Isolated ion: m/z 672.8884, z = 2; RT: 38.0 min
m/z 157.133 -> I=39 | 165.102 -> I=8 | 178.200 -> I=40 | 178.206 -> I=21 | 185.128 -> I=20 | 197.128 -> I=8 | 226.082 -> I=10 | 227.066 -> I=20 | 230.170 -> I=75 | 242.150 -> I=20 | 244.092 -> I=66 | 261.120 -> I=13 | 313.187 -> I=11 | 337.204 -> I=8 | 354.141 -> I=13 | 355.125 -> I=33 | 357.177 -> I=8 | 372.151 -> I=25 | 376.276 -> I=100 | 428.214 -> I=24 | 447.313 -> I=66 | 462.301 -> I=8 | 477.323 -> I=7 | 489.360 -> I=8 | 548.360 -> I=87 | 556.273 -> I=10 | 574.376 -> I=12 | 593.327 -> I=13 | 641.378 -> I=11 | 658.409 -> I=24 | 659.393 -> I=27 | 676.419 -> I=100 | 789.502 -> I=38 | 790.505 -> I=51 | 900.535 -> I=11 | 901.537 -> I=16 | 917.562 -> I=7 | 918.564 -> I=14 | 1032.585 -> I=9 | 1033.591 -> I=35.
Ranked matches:
  ALQDQIQTAK[+229.1629]: 0.99
Modified residues: a TMT 6/10/11-plex tag on K10 | Elemental formula: C55[13C]4H102N15[15N]O19 | Matched intensity: 69% | Backbone bonds with an ion: 8 of 9 | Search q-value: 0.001 | Source protein: GRIP1-associated protein 1 (Gripap1, Q8VD04) | Protein positions: 308-317 | Order not shown by the fragments: A1-L2
Identified fragments: a2 157.133, b2 185.128, tag ion 230.170, internal-LQ 242.150, internal-QD 244.092, b3 313.187, internal-LQD 357.177, internal-QDQ 372.151, y1 376.276, b4 428.214, y2 447.313, y3 548.360, b5 556.273, y4-H2O 658.409, y4-NH3 659.393, y4 676.419, y5 789.502, y6-NH3 900.535, y6 917.562, y7 1032.585

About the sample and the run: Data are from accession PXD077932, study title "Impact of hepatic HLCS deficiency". Material from Mus musculus was analysed. Experimental condition: run type: fraction series; material: liver; genotype: Hlcs floxed; time: 24 h fasted; tmt mix: eGFP-injected control and iCre-injected Hlcs liver knockout; fraction: 22. Protease for the digest: trypsin. The mass spectrometer used was Orbitrap Fusion Lumos, with HCD as the fragmentation method.